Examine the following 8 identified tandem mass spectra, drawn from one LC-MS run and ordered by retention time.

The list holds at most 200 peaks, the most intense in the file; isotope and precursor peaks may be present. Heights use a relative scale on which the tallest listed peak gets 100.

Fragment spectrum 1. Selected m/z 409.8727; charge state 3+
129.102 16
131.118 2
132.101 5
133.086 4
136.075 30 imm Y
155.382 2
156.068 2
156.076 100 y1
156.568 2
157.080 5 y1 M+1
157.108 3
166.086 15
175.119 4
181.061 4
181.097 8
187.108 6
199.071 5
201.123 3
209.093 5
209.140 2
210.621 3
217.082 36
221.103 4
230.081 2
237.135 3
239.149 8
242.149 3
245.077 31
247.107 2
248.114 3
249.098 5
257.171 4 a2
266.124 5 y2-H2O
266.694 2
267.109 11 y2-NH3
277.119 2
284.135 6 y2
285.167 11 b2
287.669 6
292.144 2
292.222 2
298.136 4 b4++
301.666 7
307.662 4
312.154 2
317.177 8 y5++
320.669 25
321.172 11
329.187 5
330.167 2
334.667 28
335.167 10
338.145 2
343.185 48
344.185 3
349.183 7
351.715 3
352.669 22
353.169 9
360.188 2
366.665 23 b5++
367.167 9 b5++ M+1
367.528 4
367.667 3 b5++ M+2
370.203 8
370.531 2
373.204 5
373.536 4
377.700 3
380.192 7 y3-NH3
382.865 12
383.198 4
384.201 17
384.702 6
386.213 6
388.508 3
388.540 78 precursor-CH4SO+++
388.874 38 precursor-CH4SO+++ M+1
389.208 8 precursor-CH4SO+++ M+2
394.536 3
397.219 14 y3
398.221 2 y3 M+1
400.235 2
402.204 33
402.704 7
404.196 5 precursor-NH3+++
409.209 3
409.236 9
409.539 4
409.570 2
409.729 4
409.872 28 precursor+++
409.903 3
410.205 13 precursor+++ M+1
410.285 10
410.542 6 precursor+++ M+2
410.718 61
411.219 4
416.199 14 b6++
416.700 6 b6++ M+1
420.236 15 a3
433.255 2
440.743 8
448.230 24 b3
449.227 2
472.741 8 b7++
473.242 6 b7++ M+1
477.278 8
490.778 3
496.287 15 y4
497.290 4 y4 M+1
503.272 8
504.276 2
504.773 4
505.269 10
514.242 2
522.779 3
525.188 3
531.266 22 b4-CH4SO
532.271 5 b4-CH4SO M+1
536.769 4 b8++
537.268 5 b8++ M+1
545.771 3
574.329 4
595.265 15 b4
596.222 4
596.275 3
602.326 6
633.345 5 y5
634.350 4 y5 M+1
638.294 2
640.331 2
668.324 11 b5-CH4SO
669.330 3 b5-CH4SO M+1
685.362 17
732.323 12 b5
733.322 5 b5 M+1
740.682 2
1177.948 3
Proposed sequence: RQYM(ox)HVLQH
Probability correct: 99%
Molecular formula: C53H82N18O14S
Calculated monoisotopic mass: 1226.5979 Da
Precursor error: -1.3 ppm
Explained intensity: 46%
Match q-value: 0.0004
Protein: Protein FAM216A (FAM216A, Q8WUB2)
Protein's organism: Homo sapiens
Neutral mass: 1226.596 Da

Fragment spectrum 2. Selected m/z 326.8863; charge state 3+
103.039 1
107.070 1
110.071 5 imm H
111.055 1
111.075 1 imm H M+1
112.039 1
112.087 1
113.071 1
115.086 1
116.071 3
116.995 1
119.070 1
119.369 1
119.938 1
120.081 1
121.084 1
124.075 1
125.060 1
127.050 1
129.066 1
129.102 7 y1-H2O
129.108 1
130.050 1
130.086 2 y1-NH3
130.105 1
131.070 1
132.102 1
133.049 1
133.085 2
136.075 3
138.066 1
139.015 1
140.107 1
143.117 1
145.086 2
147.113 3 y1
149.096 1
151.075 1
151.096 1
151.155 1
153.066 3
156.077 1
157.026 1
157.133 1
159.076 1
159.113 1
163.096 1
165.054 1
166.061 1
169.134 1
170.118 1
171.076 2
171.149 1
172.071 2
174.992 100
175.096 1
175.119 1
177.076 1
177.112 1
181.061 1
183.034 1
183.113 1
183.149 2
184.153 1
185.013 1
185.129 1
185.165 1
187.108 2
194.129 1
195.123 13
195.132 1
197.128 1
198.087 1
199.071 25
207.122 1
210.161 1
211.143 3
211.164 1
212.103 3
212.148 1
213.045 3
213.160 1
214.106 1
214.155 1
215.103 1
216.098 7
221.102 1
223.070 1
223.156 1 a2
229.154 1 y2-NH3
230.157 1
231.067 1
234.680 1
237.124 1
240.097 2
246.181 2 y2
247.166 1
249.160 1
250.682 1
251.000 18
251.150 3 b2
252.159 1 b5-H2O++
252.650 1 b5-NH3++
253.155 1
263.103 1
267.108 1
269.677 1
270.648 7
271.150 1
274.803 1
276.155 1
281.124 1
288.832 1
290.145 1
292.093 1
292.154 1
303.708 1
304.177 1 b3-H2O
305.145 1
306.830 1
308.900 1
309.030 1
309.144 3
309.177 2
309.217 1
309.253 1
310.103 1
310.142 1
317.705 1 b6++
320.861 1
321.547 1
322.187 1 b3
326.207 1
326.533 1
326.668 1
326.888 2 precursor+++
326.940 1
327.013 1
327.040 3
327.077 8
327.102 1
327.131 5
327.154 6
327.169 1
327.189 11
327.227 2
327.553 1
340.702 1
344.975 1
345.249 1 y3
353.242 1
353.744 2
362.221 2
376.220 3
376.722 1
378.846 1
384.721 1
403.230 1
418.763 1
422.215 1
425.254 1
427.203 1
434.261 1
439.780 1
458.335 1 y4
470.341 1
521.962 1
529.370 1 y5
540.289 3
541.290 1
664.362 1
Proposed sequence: HLAKALVVK
Probability correct: 90%
Molecular formula: C46H83N13O10
Calculated monoisotopic mass: 977.6386 Da
Precursor error: -1.5 ppm
Explained intensity: 9%
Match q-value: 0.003
Protein: Torsin-2A (TOR2A, Q5JU69)
Protein's organism: Homo sapiens
Neutral mass: 977.637 Da

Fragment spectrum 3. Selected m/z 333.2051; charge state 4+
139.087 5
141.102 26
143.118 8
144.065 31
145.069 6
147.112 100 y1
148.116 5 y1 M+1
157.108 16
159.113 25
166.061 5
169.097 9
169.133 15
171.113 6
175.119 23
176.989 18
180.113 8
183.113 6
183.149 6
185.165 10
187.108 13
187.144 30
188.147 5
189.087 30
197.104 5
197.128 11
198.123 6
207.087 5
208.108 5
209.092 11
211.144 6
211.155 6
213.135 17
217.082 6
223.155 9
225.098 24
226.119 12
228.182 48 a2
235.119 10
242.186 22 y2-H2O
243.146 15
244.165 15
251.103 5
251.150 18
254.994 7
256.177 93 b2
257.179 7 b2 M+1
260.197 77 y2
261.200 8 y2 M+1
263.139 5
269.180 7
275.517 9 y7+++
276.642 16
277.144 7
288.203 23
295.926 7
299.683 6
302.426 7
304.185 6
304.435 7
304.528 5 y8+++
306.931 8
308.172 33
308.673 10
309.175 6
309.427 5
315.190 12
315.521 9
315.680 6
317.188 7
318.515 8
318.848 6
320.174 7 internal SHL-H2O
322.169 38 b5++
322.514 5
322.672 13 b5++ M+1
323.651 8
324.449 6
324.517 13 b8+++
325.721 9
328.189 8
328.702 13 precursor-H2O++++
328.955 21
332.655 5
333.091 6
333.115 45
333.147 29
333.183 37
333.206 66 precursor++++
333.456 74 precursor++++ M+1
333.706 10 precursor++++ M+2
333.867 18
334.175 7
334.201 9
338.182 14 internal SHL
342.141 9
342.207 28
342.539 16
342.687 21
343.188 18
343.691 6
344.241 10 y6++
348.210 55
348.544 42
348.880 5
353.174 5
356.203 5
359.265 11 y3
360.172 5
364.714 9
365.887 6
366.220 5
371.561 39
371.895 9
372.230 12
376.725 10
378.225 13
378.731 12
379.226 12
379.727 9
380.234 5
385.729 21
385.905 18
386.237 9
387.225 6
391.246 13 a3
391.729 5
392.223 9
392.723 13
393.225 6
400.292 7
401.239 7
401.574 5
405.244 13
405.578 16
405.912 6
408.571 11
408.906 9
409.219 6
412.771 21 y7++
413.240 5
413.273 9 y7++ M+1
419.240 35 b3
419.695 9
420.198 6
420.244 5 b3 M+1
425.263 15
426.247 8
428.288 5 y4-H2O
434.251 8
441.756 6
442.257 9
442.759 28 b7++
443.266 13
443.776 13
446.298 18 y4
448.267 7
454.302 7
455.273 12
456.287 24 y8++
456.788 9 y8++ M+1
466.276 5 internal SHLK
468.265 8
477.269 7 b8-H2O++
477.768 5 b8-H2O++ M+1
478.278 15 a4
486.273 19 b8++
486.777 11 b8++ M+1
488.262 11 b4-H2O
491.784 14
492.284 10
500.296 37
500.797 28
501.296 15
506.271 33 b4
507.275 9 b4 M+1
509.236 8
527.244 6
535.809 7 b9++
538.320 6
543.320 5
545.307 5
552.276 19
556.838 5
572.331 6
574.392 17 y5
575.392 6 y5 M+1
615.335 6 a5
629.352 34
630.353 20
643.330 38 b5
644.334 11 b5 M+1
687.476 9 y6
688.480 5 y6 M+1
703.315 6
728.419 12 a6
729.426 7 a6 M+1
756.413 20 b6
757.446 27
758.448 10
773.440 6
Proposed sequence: RVYSHLKSVLK
Probability correct: 99%
Molecular formula: C61H104N18O15
Calculated monoisotopic mass: 1328.7929 Da
Precursor error: -1.2 ppm
Explained intensity: 37%
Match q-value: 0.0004
Protein: Integrator complex subunit 11 (INTS11, Q5TA45)
Protein's organism: Homo sapiens
Neutral mass: 1328.791 Da
Likely interfering peptide: DTINKKGFHIR [z=4] - y1 175.119; b2 217.082; y2 288.203; y3 425.263; y4 572.331; y5 629.352; y6 757.446

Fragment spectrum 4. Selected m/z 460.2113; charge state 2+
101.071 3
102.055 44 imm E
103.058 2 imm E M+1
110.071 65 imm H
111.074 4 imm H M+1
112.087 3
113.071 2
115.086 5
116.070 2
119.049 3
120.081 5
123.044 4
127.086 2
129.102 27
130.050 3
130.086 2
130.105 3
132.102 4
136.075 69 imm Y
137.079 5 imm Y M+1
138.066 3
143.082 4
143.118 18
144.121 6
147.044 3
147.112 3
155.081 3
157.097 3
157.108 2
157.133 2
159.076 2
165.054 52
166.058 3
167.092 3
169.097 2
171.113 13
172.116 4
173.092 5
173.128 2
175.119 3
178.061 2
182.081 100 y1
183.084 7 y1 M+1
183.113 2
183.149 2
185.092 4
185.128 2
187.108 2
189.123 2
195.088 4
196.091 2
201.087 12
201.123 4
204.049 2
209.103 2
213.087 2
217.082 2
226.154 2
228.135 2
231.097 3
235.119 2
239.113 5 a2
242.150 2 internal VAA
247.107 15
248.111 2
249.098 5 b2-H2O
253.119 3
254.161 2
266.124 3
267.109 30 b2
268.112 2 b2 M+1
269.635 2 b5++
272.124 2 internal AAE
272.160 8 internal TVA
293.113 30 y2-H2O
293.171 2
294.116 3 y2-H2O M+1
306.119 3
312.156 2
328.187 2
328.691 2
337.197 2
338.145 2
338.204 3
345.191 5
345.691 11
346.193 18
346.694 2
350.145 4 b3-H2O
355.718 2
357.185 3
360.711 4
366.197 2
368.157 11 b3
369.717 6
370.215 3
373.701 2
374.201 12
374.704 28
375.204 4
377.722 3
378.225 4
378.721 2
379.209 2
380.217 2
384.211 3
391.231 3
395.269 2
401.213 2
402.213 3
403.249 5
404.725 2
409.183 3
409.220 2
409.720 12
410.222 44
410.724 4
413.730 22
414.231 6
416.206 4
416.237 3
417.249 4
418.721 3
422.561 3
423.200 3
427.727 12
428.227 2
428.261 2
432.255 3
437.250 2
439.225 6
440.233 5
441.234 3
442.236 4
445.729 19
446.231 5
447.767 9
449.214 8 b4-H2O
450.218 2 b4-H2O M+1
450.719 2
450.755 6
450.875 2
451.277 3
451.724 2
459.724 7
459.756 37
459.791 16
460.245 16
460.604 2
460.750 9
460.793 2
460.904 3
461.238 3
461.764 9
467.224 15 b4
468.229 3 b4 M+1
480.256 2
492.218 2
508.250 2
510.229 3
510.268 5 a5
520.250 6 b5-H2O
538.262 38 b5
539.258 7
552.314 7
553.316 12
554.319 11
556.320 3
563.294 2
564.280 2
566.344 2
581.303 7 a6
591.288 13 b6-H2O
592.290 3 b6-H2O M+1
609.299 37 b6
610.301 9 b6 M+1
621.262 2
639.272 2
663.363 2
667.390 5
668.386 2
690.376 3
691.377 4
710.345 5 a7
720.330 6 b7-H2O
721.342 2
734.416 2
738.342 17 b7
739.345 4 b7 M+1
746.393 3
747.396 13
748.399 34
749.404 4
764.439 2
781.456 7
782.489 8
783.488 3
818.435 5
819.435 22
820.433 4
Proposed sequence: HETVAAEY
Probability correct: 99%
Molecular formula: C40H58N10O15
Calculated monoisotopic mass: 918.4083 Da
Precursor error: -0.3 ppm
Explained intensity: 39%
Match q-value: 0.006
Protein: Girdin (CCDC88A, Q3V6T2)
Protein's organism: Homo sapiens
Neutral mass: 918.408 Da

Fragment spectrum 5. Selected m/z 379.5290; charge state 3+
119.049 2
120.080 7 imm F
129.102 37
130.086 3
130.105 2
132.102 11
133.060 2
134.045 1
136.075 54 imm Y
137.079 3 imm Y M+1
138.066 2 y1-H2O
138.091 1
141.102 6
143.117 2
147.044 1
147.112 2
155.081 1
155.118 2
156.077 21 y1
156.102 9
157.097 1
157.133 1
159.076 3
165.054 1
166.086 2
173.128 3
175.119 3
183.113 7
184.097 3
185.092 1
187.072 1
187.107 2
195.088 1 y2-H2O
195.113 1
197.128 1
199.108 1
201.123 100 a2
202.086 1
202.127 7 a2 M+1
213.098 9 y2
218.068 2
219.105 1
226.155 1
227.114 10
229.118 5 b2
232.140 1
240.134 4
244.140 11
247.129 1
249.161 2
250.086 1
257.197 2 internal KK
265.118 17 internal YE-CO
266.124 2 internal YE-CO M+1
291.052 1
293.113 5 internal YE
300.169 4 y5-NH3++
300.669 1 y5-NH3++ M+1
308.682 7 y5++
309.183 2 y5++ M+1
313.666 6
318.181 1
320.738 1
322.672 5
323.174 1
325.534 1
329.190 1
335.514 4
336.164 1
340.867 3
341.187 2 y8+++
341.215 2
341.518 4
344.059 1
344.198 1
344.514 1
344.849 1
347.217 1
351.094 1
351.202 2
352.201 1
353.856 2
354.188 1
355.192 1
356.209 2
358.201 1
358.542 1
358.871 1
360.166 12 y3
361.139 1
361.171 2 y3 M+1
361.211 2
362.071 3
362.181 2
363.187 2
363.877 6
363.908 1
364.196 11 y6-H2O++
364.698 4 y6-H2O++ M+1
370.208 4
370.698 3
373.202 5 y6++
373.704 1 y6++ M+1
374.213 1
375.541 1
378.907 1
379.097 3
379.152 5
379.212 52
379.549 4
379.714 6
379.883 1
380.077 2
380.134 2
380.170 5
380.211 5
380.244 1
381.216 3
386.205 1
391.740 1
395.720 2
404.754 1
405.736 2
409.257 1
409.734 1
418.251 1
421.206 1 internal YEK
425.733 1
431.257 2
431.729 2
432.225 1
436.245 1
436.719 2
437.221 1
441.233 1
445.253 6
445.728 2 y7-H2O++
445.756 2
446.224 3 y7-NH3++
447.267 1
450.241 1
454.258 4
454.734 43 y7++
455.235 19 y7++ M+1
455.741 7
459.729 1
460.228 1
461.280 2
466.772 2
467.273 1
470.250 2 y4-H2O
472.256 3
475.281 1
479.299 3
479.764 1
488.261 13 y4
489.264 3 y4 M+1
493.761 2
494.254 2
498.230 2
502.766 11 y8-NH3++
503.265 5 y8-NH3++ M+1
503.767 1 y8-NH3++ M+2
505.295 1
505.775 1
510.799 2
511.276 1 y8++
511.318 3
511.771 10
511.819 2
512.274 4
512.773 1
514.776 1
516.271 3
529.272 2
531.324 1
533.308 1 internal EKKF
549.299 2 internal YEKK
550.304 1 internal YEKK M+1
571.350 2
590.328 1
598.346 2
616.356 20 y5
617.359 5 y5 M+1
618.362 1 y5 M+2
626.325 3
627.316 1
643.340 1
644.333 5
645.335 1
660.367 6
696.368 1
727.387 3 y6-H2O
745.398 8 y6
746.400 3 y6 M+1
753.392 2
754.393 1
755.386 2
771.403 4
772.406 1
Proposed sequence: DIYEKKFGH
Probability correct: 99%
Molecular formula: C53H77N13O15
Calculated monoisotopic mass: 1135.5662 Da
Precursor error: -0.9 ppm
Explained intensity: 49%
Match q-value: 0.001
Protein: Meiosis regulator and mRNA stability factor 1 (MARF1, Q9Y4F3)
Protein's organism: Homo sapiens
Neutral mass: 1135.565 Da

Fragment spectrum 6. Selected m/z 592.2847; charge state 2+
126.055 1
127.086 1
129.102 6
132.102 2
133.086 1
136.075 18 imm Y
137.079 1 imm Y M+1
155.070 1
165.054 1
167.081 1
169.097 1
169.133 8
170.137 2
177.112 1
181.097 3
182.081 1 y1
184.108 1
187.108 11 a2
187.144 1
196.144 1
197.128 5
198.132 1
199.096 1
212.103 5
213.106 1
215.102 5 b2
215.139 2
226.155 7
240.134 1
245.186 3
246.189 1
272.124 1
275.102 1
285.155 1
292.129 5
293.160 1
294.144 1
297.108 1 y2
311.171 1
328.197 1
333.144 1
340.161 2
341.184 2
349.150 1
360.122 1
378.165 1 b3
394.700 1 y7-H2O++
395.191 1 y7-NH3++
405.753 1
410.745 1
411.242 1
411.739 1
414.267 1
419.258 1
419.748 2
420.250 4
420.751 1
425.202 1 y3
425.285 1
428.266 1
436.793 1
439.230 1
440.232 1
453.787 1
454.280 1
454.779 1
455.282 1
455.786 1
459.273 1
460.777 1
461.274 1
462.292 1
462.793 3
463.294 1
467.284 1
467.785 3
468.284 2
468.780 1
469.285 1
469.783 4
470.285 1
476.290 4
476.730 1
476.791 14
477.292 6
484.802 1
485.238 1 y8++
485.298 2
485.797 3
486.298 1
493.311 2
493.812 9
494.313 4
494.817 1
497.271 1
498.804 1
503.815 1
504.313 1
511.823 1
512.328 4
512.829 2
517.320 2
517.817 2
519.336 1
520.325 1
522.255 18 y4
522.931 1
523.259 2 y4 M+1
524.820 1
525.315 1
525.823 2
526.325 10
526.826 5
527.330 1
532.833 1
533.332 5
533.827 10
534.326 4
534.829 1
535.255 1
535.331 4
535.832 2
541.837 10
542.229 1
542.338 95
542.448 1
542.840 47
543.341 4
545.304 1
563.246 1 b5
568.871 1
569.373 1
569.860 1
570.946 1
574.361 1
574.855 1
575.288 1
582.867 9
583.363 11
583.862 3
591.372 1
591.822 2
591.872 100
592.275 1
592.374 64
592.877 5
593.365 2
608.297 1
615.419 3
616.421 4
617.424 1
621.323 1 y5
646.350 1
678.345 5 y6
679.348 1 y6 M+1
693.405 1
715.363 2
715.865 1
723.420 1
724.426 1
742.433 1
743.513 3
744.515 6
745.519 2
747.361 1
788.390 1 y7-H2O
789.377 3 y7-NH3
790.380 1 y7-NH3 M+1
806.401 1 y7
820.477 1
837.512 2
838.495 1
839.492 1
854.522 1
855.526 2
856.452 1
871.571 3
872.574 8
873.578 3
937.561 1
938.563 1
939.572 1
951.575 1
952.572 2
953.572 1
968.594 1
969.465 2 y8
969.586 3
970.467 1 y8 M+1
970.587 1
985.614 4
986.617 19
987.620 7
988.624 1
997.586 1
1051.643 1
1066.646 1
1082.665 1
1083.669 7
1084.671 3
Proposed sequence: DVYQGVPKDY
Probability correct: 99%
Molecular formula: C54H78N12O18
Calculated monoisotopic mass: 1182.5557 Da
Precursor error: -0.7 ppm
Explained intensity: 10%
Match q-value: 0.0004
Protein: Legumain (LGMN, Q99538)
Protein's organism: Homo sapiens
Neutral mass: 1182.555 Da

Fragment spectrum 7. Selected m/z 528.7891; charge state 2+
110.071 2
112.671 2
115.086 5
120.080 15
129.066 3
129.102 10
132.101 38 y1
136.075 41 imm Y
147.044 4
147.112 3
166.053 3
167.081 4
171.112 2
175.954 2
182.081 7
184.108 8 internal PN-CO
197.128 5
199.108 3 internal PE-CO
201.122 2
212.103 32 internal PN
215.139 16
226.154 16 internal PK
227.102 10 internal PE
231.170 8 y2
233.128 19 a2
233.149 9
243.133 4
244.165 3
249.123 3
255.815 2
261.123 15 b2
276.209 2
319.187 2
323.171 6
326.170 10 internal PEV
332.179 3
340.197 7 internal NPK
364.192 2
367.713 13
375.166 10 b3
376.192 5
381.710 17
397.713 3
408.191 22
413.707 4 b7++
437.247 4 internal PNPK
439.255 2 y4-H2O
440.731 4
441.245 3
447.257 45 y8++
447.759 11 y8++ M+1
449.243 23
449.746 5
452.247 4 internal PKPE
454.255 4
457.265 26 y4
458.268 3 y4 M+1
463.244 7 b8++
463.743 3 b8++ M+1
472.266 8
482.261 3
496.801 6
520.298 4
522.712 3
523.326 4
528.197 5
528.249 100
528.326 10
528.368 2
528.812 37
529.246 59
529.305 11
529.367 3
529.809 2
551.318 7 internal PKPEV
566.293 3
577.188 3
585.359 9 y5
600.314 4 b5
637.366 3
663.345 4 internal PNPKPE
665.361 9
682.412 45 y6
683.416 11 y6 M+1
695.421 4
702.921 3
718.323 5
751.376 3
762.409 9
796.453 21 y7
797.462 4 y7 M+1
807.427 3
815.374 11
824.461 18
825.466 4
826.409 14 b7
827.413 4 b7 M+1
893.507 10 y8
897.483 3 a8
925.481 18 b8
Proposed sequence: YPNPKPEVL
Probability correct: 99%
Molecular formula: C50H77N11O14
Calculated monoisotopic mass: 1055.5651 Da
Precursor error: -1.4 ppm
Explained intensity: 46%
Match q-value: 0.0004
Protein: Kinetochore protein Nuf2 (NUF2, Q9BZD4)
Protein's organism: Homo sapiens
Neutral mass: 1055.564 Da

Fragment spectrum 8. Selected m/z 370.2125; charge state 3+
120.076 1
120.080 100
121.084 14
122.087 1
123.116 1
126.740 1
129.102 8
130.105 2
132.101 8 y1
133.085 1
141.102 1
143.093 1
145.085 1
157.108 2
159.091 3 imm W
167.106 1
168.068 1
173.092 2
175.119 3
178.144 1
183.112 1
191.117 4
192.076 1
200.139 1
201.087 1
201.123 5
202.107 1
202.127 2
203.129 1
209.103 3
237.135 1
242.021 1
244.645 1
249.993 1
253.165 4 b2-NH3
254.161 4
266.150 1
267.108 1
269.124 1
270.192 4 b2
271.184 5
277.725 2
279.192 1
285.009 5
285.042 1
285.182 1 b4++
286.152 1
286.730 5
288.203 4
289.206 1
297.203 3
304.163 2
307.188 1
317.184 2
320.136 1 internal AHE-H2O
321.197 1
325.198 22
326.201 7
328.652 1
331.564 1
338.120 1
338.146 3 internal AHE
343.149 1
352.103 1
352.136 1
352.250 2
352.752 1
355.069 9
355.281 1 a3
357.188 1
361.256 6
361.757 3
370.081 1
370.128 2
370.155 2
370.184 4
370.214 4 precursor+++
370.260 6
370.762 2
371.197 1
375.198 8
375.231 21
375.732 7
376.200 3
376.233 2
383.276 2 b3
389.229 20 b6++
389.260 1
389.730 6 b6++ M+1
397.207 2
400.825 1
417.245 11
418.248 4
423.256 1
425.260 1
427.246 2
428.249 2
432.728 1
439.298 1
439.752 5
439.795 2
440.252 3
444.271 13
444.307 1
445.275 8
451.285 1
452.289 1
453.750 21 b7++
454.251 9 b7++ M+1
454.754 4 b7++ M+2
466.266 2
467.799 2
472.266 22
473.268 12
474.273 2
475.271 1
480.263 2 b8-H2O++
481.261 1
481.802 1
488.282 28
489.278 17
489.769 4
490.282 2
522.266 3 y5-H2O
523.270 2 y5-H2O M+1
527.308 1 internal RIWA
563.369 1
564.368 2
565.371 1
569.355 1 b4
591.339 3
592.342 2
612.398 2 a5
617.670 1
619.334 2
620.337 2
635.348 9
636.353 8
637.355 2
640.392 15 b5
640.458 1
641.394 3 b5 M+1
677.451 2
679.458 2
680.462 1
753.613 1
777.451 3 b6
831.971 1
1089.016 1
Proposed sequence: IRIWAHEAL
Probability correct: 99%
Molecular formula: C52H81N15O12
Calculated monoisotopic mass: 1107.6189 Da
Precursor error: -2.9 ppm
Explained intensity: 19%
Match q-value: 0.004
Protein: Cytoplasmic dynein 1 heavy chain 1 (DYNC1H1, Q14204)
Protein's organism: Homo sapiens
Neutral mass: 1107.616 Da

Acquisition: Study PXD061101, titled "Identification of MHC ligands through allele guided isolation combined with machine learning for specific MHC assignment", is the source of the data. Derived from Homo sapiens. Conditions of this sample: strain: LP-1; material: cell line MHC class I immunopeptides; extract: sequential acetonitrile elution (mix). A protease was not used on the sample before the peptides were measured. Tandem mass spectra were obtained on Q Exactive by means of HCD fragmentation.